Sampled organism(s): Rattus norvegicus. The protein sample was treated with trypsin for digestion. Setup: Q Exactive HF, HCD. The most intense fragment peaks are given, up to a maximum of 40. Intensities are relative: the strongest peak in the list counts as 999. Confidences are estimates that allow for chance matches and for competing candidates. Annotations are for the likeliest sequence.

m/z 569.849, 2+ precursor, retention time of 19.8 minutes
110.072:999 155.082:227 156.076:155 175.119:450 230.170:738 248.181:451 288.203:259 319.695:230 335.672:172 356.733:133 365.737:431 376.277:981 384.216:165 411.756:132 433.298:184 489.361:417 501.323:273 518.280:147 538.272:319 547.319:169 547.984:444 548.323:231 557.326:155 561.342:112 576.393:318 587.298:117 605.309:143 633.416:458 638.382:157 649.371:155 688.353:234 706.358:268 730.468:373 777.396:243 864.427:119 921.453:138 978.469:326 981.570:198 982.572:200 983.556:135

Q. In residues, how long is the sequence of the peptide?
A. Number of residues: 9.

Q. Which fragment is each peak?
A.
110.072: imm(H)
230.170: tag ion
175.119: y1
501.323: b3
319.695: b4^2
638.382: b4
411.756: b6^2

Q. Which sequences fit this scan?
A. [TMT6plex]-TGLHLAAAR
Probability correct: 98%

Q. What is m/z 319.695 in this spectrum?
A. m/z 319.695 is b4^2: the first 4 residues (TGLH), charge 2+.

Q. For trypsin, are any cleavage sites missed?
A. No.

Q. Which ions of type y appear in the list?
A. y1.

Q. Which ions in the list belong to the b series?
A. b3, b4 and b6.